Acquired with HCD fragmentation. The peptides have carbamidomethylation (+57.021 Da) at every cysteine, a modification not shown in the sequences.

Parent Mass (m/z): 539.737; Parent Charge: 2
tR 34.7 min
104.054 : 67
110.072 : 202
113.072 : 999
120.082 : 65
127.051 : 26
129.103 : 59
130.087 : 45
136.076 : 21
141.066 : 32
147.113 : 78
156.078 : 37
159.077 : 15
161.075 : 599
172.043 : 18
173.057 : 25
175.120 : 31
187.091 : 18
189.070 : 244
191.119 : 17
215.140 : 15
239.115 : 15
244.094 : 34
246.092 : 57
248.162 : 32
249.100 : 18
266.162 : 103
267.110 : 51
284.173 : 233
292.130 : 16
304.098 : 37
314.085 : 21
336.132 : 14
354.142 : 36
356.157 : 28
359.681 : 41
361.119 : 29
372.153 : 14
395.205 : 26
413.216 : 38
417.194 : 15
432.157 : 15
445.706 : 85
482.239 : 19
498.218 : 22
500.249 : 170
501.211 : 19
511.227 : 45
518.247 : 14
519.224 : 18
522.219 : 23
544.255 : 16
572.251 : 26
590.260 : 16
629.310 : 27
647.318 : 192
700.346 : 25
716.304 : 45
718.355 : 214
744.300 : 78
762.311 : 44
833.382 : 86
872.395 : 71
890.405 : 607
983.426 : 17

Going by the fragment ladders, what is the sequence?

The precursor sits at m/z 539.737 with charge 2+, so the neutral mass is 1077.459 Da.

The y ions, taken from the C-terminus, build up from water plus a proton (19.018):
y1 147.113: +128.095 = K
y2 284.173: +137.060 = H
y3 413.216: +129.043 = E
y4 500.249: +87.033 = S
y5 647.318: +147.069 = F
y6 718.355: +71.037 = A
y7 833.382: +115.027 = D
y8 890.405: +57.023 = G
Delta mass, final y ion to intact peptide (MH+): 188.06 = a gap that may be G + M, or S + T (this step gives no order)

b series, reading in from the N-terminus, initial value a proton (1.007):
b2 189.070: +188.063 = a gap that may be G + M, or S + T (this step gives no order)
b3 246.092: +57.022 = G
b4 361.119: +115.027 = D
b5 432.157: +71.038 = A

Result: (188.063 Da)GDAFSEHK, incomplete where a mass is shown.

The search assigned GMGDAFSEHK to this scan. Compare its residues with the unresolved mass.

- GM: calculated 188.062, observed 188.063
The peptide's calculated mass is 1077.455 Da.

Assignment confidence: 0.99
Marked peaks:
y(1)+	147.113
y(2)+	284.173
y(3)+	413.216
y(4)+	500.249
y(5)+	647.318
y(6)+	718.355
y(6)++	359.681
y(7)+	833.382
y(7)++	417.194
y(8)+	890.405
y(8)++	445.706
y(9)++	511.227
b(2)+	189.070
b(3)+	246.092
b(4)+	361.119
b(5)+	432.157
y(1)-H2O+	129.103
y(1)-NH3+	130.087
y(2)-H2O+	266.162
y(3)-H2O+	395.205
y(4)-H2O+	482.239
y(5)-H2O+	629.310
y(6)-H2O+	700.346
y(8)-H2O+	872.395
a(2)+	161.075
internal GD	173.057
internal EH-CO	239.115
internal GDA	244.094
internal EH-H2O	249.100
internal EH	267.110
internal MGD	304.098
internal SEH-H2O	336.132
internal SEH	354.142
internal FSEH	501.211
imm. M	104.054
imm. H	110.072
imm. F	120.082